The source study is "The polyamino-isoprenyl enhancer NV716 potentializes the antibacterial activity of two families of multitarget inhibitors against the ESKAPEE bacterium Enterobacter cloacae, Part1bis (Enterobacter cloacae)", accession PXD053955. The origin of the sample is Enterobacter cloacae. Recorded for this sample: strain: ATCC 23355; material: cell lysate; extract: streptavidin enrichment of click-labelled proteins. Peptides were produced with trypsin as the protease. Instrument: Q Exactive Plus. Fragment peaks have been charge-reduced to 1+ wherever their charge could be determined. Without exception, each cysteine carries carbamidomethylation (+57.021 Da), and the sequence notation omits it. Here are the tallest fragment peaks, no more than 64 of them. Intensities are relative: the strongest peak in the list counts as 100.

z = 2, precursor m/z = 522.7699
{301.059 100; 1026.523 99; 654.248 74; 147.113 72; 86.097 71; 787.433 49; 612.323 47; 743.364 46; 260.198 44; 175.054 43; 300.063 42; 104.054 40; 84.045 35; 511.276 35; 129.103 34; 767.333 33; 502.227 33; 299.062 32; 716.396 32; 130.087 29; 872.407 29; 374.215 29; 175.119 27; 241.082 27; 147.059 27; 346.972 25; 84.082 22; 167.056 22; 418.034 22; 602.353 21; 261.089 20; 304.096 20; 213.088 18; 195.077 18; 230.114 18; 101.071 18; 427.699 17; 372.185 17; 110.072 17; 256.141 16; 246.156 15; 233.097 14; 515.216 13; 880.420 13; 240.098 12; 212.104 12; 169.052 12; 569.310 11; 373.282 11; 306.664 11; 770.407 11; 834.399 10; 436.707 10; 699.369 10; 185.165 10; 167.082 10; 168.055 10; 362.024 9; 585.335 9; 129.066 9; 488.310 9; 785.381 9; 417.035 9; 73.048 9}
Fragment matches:
147.113	y1+ +K
260.198	y2+ +L
373.282	y3+ +I
488.310	y4+ +D
602.353	y5+ +N
716.396	y6+ +N
787.433	y7+ +A
129.103	y1-H2O+
130.087	y1-NH3+
699.369	y6-NH3+
770.407	y7-NH3+
240.098	b2-H2O+
241.082	b2-NH3+
654.248	b6-H2O+
767.333	b7-H2O+
880.420	b8-H2O+
101.071	a1+
230.114	a2+
84.045	imm. E-H2O
84.082	imm. K-NH3
86.097	imm. L/I
Possible sequences:
#1 QEANNDILK (99%)
Calculated mass: 1043.5247 Da; Precursor mass error: +0.5 ppm; Share of listed intensity explained: 38%; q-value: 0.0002; Observed mass: 1043.525 Da; Order not fixed by the main ion series: Q1-E2